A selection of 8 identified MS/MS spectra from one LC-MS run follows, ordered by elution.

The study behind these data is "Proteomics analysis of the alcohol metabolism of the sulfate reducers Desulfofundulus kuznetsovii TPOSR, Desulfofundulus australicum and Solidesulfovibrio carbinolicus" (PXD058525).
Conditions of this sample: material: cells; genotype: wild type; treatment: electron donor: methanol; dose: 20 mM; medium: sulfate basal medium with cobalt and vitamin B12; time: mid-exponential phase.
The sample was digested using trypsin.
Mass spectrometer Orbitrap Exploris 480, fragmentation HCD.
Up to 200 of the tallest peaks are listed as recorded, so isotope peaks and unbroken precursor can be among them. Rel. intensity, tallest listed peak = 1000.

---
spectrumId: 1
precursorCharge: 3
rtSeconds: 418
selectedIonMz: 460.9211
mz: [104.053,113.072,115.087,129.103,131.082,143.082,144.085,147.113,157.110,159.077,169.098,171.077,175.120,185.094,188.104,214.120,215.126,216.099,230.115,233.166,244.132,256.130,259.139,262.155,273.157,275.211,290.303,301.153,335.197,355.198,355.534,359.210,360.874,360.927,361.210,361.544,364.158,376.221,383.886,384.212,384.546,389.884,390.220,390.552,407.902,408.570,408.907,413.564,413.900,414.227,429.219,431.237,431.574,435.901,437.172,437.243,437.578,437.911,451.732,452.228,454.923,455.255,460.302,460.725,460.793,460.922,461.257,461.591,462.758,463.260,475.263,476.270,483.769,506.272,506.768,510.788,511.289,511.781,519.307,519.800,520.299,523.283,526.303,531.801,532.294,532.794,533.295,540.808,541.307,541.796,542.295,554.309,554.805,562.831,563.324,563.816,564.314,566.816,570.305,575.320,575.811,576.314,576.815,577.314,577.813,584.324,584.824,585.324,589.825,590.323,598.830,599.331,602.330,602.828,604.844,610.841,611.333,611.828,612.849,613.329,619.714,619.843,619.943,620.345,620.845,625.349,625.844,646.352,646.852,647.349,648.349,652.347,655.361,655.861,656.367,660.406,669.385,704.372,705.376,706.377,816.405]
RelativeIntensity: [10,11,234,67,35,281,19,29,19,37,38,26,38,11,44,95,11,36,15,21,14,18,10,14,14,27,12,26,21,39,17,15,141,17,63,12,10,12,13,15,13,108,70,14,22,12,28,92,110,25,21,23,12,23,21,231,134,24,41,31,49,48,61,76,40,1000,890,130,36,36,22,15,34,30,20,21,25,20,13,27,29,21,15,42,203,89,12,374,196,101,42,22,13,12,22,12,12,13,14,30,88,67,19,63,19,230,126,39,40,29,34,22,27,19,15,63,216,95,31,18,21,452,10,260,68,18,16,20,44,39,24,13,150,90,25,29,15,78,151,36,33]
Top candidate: AAASPGTRPGRPSR
Estimated probability: 99%
Modifications: none | Neutral mass: 1379.741 Da
Labelled peaks: 175.12: y1, 262.16: y2, 359.21: y3, 669.39: y6, 335.20: y6^2+, 540.81: y10^2+, 584.32: y11^2+, 389.88: y11^3+, 619.84: y12^2+, 413.56: y12^3+, 655.36: y13^2+, 437.24: y13^3+, 143.08: b2, 214.12: b3, 301.15: b4, 511.78: b11^2+, 157.11: y1-18, 483.77: y9-17^2+, 531.80: y10-18^2+, 532.29: y10-17^2+, 575.32: y11-18^2+, 575.81: y11-17^2+, 610.84: y12-18^2+, 611.33: y12-17^2+, 646.35: y13-18^2+, 646.85: y13-17^2+, 115.09: a2, 273.16: a4, 454.92: p-18^3+, 460.92: p^3+, 131.08: internal AS-28, 159.08: internal AS, 185.09: internal SP, 230.12: internal AAS, 256.13: internal ASP, 144.09: b2 isotope, 215.13: b3 isotope, 390.22: y11^3+ isotope, 390.55: y11^3+ 2nd isotope, 413.90: y12^3+ isotope, 437.58: y13^3+ isotope, 437.91: y13^3+ 2nd isotope, 455.26: p-18^3+ isotope, 461.26: p^3+ isotope, 461.59: p^3+ 2nd isotope, 532.79: y10-17^2+ isotope, 533.30: y10-17^2+ 2nd isotope, 541.31: y10^2+ isotope, 576.31: y11-17^2+ isotope, 576.82: y11-17^2+ 2nd isotope, 584.82: y11^2+ isotope, 585.32: y11^2+ 2nd isotope, 620.35: y12^2+ isotope, 620.85: y12^2+ 2nd isotope, 647.35: y13-17^2+ isotope, 655.86: y13^2+ isotope, 656.37: y13^2+ 2nd isotope

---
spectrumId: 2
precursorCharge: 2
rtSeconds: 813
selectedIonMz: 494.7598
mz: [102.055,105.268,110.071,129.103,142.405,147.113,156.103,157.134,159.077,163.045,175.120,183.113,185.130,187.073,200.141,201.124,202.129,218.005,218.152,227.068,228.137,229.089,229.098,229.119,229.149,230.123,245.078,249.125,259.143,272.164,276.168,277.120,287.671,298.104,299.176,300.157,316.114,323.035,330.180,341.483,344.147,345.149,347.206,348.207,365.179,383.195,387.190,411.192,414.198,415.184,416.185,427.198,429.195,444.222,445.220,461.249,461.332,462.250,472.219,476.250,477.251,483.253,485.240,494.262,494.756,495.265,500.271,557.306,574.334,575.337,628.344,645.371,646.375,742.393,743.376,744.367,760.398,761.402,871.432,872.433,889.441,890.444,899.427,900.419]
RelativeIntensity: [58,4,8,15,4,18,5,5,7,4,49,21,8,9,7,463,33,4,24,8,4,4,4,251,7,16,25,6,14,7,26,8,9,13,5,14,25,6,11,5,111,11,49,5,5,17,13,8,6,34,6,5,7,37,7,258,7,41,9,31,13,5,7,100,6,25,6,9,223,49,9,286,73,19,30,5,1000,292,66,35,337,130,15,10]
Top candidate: VEDALNATR
Estimated probability: 99%
Modifications: none | Neutral mass: 987.505 Da
Labelled peaks: 175.12: y1, 276.17: y2, 347.21: y3, 461.25: y4, 574.33: y5, 287.67: y5^2+, 645.37: y6, 760.40: y7, 889.44: y8, 229.12: b2, 344.15: b3, 415.18: b4, 259.14: y2-17, 330.18: y3-17, 444.22: y4-17, 557.31: y5-17, 628.34: y6-17, 742.39: y7-18, 743.38: y7-17, 871.43: y8-18, 201.12: a2, 387.19: a4, 494.76: p^2+, 157.13: internal AL-28, 159.08: internal DA-28, 185.13: internal AL, 187.07: internal DA, 200.14: internal LN-28, 227.07: internal ED-18, 228.14: internal LN, 245.08: internal ED, 298.10: internal EDA-18, 300.16: internal DAL, 316.11: internal EDA, 414.20: internal DALN, 102.06: imm(E), 202.13: a2 isotope, 230.12: b2 isotope, 345.15: b3 isotope, 348.21: y3 isotope, 416.19: b4 isotope, 462.25: y4 isotope, 575.34: y5 isotope, 646.38: y6 isotope, 761.40: y7 isotope, 872.43: y8-18 isotope, 890.44: y8 isotope

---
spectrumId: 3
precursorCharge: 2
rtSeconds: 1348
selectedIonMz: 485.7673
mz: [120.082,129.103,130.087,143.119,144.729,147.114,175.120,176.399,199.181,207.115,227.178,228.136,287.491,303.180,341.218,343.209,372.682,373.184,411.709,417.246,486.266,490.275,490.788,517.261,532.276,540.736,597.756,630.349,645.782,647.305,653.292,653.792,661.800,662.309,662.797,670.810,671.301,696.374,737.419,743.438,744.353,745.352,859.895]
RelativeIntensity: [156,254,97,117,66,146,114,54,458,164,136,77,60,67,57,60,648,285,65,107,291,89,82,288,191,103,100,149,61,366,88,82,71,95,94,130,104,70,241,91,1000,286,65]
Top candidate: LLPDDELR
Estimated probability: 99%
Modifications: none | Neutral mass: 969.520 Da
Labelled peaks: 175.12: y1, 417.25: y3, 532.28: y4, 647.31: y5, 744.35: y6, 372.68: y6^2+, 227.18: b2, 199.18: a2, 373.18: y6^2+ isotope, 745.35: y6 isotope

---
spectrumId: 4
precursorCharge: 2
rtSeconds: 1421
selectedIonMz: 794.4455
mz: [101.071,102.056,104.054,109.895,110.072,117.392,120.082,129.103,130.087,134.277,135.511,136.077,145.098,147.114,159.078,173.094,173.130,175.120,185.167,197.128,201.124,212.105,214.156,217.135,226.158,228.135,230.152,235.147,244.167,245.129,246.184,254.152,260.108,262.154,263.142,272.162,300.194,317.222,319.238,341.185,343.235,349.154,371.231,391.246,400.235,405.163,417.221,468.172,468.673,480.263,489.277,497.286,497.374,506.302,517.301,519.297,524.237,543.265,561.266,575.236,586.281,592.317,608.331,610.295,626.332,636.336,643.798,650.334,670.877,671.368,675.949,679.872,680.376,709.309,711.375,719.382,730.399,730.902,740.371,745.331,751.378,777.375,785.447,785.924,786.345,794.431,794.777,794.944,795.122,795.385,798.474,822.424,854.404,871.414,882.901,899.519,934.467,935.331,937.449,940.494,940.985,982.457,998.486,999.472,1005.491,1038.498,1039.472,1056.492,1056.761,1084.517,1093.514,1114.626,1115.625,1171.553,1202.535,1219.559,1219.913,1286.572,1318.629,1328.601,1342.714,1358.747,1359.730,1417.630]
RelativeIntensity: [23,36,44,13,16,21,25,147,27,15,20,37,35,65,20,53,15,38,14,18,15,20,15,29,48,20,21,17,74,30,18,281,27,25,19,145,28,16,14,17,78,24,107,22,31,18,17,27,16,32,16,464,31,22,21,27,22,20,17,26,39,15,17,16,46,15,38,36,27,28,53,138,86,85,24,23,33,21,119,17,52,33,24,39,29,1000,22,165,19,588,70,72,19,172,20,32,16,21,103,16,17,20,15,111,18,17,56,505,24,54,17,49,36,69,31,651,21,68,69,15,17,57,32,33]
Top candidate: KTPFSQTPAIEAAVK
Estimated probability: 90%
Modifications: none | Neutral mass: 1586.876 Da
Labelled peaks: 147.11: y1, 246.18: y2, 317.22: y3, 517.30: y5, 798.47: y8, 899.52: y9, 1114.63: y11, 1358.75: y13, 679.87: y13^2+, 730.40: y14^2+, 230.15: b2, 636.34: b12^2+, 1342.71: b13, 129.10: y1-18, 130.09: y1-17, 300.19: y3-17, 371.23: y4-17, 670.88: y13-18^2+, 671.37: y13-17^2+, 940.49: b9-18, 592.32: b11-17^2+, 785.45: p-18^2+, 785.92: p-17^2+, 101.07: imm(Q), 102.06: imm(E), 120.08: imm(F), 680.38: y13^2+ isotope, 730.90: y14^2+ isotope, 1115.63: y11 isotope
Probably mixed in: ASLVYGQMNEPPGAR (2+, m/z 795.40): 159.08: b2, 175.12: y1, 272.16: b3, 400.24: y4, 497.29: y5, 626.33: y6, 719.38: b7, 740.37: y7, 871.41: y8, 999.47: y9, 1056.49: y10, 1093.51: b10, 1219.56: y11, 1318.63: y12

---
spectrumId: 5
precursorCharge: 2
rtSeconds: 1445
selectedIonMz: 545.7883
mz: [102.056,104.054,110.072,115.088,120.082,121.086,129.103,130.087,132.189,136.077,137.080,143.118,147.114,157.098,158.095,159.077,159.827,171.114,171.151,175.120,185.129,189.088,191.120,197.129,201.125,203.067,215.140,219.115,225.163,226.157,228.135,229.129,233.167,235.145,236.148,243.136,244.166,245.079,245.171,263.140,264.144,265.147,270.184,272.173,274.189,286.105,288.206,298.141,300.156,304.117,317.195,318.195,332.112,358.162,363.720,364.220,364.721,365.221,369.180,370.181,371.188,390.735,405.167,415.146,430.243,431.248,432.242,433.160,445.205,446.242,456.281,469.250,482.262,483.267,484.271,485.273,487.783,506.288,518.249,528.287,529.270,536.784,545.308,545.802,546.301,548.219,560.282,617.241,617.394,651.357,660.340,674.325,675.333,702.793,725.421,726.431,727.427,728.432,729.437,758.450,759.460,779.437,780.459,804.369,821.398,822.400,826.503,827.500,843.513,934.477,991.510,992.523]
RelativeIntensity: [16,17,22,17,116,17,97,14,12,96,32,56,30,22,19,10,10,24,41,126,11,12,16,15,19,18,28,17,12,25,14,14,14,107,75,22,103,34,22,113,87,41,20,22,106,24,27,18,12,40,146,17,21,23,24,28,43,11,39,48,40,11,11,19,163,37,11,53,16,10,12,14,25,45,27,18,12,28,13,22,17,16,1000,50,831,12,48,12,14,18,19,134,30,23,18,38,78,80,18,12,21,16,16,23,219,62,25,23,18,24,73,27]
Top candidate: VGIFNNGDVR
Estimated probability: 99%
Modifications: none | Neutral mass: 1089.562 Da
Labelled peaks: 175.12: y1, 274.19: y2, 446.24: y4, 560.28: y5, 674.33: y6, 821.40: y7, 934.48: y8, 991.51: y9, 157.10: b2, 270.18: b3, 158.10: y1-17, 804.37: y7-17, 129.10: a2, 536.78: p-18^2+, 120.08: imm(F), 121.09: imm(F) isotope, 675.33: y6 isotope, 822.40: y7 isotope

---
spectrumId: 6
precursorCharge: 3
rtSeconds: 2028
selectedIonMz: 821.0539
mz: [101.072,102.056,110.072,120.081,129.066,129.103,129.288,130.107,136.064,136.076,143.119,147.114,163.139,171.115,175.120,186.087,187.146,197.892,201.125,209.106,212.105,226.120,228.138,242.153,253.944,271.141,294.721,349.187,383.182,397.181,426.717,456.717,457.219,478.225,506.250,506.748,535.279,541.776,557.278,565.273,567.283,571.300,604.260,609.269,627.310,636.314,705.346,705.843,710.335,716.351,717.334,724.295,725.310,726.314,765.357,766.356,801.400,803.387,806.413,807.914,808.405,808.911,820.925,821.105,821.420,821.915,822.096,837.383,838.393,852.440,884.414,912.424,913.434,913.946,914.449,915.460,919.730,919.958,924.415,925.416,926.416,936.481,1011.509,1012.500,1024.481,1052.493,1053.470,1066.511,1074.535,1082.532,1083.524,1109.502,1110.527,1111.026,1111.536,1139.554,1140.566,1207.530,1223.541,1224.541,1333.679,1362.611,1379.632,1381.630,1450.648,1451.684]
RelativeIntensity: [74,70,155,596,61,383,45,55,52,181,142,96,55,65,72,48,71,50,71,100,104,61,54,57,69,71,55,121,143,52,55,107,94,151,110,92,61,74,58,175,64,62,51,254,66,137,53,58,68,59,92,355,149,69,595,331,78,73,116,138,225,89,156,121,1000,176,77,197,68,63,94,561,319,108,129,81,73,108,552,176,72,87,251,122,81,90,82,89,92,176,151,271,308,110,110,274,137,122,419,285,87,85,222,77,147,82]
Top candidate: AHDAGLAEFVAGVNGQSIDMESSR
Estimated probability: 99%
Modifications: none | Neutral mass: 2460.140 Da
Labelled peaks: 175.12: y1, 349.19: y3, 478.23: y4, 609.27: y5, 724.30: y6, 837.38: y7, 924.42: y8, 1109.50: y10, 1223.54: y11, 1379.63: y13, 209.11: b2, 565.27: b6, 636.31: b7, 765.36: b8, 383.18: b8^2+, 912.42: b9, 456.72: b9^2+, 506.25: b10^2+, 1082.53: b11, 541.78: b11^2+, 1139.55: b12, 705.35: b15^2+, 1362.61: y13-17, 129.07: internal AG, 143.12: internal GL-28, 171.12: internal GL, 186.09: internal GQ, 201.13: internal SI, 242.15: internal AGL, 271.14: internal GVN, 101.07: imm(Q), 102.06: imm(E), 110.07: imm(H), 120.08: imm(F), 457.22: b9^2+ isotope, 506.75: b10^2+ isotope, 705.84: b15^2+ isotope, 766.36: b8 isotope, 838.39: y7 isotope, 913.43: b9 isotope, 925.42: y8 isotope, 926.42: y8 2nd isotope, 1140.57: b12 isotope, 1224.54: y11 isotope

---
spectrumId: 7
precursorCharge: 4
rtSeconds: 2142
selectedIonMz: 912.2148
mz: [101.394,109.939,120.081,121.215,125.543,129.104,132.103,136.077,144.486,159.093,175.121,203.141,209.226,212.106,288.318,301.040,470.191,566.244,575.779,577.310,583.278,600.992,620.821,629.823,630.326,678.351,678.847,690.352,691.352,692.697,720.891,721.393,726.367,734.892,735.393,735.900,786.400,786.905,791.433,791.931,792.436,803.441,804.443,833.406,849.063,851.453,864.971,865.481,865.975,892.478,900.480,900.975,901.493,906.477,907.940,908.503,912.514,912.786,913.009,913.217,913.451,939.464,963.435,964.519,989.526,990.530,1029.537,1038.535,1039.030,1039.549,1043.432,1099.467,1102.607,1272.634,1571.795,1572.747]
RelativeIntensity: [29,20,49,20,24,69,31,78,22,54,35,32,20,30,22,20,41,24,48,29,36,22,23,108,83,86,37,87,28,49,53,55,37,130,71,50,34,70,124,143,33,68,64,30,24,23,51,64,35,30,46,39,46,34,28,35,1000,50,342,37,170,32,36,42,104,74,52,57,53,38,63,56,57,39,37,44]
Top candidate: VGLHTQGHTVNNPLLFAQM(+15.99)PENELWINSAEAAK
Estimated probability: 90%
Modifications: oxidation on M19 | Neutral mass: 3644.830 Da
Labelled peaks: 690.35: y7, 803.44: y8, 989.53: y9, 1102.61: y10, 1571.80: y14, 786.40: y14^2+, 629.82: b12^2+, 678.35: b13^2+, 734.89: b14^2+, 791.43: b15^2+, 864.97: b16^2+, 900.48: b17^2+, 964.52: b18^2+, 1272.63: b23^2+, 620.82: b12-18^2+, 726.37: b14-17^2+, 1029.54: b19-17^2+, 129.10: a2, 907.94: p-17^4+, 212.11: internal NP, 470.19: internal PENE, 583.28: internal PENEL, 120.08: imm(F), 159.09: imm(W), 630.33: b12^2+ isotope, 678.85: b13^2+ isotope, 691.35: y7 isotope, 735.39: b14^2+ isotope, 735.90: b14^2+ 2nd isotope, 791.93: b15^2+ isotope, 792.44: b15^2+ 2nd isotope, 804.44: y8 isotope, 900.98: b17^2+ isotope, 990.53: y9 isotope

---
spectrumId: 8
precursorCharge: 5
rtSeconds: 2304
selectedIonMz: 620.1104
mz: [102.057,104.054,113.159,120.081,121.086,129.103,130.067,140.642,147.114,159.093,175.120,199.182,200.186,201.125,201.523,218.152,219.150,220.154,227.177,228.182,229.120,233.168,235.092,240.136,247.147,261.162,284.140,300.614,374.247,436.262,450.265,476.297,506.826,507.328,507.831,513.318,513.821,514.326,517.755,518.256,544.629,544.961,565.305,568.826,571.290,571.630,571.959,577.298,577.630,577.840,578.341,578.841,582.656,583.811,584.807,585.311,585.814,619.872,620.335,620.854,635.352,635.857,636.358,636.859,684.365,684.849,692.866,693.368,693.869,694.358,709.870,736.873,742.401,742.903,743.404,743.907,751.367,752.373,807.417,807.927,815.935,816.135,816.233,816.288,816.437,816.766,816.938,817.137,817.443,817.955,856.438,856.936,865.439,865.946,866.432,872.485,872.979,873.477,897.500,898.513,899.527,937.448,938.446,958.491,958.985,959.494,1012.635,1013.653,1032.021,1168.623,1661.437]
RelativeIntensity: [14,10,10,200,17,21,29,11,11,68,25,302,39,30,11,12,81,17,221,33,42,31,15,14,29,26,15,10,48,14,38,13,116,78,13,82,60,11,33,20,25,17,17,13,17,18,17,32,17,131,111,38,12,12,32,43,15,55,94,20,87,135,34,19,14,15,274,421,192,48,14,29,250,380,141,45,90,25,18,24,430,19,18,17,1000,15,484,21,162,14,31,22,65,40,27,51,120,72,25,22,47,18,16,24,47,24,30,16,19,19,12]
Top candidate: EKSPYLLQHAHNPVDWFPWGEEAFAK
Estimated probability: 90%
Modifications: none | Neutral mass: 3095.516 Da
Labelled peaks: 147.11: y1, 218.15: y2, 436.26: y4, 565.31: y5, 694.36: y6, 751.37: y7, 937.45: y8, 517.76: y9^2+, 709.87: b12^2+, 807.93: b14^2+, 865.44: b15^2+, 577.30: b15^3+, 958.49: b16^2+, 1032.02: b17^2+, 129.10: y1-18, 201.13: y2-17, 240.14: b2-18, 856.44: b15-18^2+, 102.06: a1, 120.08: imm(F), 159.09: imm(W), 121.09: imm(F) isotope, 518.26: y9^2+ isotope, 577.63: b15^3+ isotope, 752.37: y7 isotope, 856.94: b15-18^2+ isotope, 865.95: b15^2+ isotope, 938.45: y8 isotope, 958.99: b16^2+ isotope, 959.49: b16^2+ 2nd isotope